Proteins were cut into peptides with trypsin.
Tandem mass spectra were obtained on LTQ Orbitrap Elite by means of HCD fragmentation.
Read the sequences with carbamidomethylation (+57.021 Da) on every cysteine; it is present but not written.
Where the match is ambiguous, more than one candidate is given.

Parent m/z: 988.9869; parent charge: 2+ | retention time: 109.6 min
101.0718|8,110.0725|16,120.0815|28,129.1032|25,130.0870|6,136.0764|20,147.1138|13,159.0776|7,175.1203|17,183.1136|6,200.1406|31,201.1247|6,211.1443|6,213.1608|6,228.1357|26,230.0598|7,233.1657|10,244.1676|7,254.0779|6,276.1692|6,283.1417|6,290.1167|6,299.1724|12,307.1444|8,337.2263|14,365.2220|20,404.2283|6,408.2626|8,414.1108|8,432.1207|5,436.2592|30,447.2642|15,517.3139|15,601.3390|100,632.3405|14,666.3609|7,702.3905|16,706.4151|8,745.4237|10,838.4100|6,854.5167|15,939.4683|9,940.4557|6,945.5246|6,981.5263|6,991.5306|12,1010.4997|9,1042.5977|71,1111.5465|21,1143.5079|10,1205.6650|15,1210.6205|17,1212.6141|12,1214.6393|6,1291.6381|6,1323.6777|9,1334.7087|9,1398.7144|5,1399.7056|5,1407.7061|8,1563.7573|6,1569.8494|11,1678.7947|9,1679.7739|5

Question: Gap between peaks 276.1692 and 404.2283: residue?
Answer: The distance between the peaks is 128.0591, which fits the residue mass of glutamine (Q), 128.0586.

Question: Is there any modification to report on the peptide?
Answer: Modifications to report: none.

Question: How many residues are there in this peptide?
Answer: Its length is 17 residues.

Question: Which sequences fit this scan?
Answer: NLADNDEYPSLIDIQTR (99%)

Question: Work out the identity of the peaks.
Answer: y9 at 1042.5977, a2 at 200.1406, b2 at 228.1357, immonium Y at 136.0764, y1 at 175.1203, y10 at 1205.6650, y4 at 517.3139, y5 at 632.3405, b3 at 299.1724, y6 at 745.4237, y14 at 1678.7947, y11 at 1334.7087, immonium Q at 101.0718, y2 at 276.1692, y13 at 1563.7573, y3 at 404.2283
Apparently also in the isolation window: TGEAFM[Oxidation]IVTATGDSTFVGR/2 at m/z 988.47, with b2 at 159.0776, y6 at 666.3609, y8 at 838.4100, y10 at 1010.4997, y11 at 1111.5465, y12 at 1210.6205